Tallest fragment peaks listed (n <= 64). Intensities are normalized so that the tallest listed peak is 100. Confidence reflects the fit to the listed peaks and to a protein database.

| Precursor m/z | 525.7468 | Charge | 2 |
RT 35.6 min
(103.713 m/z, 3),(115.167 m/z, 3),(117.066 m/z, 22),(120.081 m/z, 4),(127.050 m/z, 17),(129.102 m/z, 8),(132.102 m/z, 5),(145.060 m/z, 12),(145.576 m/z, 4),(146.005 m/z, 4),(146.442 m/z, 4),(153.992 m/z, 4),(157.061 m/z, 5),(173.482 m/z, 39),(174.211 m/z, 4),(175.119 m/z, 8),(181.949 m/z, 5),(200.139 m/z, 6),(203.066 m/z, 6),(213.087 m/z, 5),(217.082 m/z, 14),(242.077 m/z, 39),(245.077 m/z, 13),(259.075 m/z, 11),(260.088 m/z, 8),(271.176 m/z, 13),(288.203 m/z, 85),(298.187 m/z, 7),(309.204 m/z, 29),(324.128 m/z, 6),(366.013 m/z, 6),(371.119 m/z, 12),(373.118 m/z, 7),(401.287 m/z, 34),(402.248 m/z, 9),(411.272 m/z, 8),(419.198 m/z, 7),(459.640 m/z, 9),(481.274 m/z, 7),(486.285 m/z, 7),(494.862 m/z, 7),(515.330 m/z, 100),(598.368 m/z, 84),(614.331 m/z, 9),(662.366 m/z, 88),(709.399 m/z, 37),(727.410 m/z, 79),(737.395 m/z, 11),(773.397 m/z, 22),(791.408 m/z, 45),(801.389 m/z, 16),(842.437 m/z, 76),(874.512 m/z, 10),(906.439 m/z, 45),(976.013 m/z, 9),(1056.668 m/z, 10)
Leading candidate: GSDEM(ox)NIRL
Reliability: 0.99
Also possible: n/a
Mods: oxidation on M5; Molecular formula: C41H71N13O17S; Monoisotopic mass: 1049.4812 Da; Explained intensity: 71%; Cleavages seen: 7 of 8; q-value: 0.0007
What each peak is:
mz,ion
132.102,y1
288.203,y2
401.287,y3
515.330,y4
662.366,y5
791.408,y6
906.439,y7
145.060,b2
260.088,b3
271.176,y2-NH3
598.368,y5-CH4SO
727.410,y6-CH4SO
773.397,y6-H2O
842.437,y7-CH4SO
127.050,b2-H2O
242.077,b3-H2O
371.119,b4-H2O
117.066,a2
203.066,internal-SD
217.082,internal-DE-CO
245.077,internal-DE

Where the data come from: Biological source: Homo sapiens. The sample: run type: fraction series; strain: SK-N-MC expressing HLA-A*02:01; material: cells; health: Ewing sarcoma; treatment: untreated; extract: HLA class I peptides (bb7.2 immunoprecipitation); fraction: 9. Protease digestion: not performed. Data acquired on Orbitrap Fusion.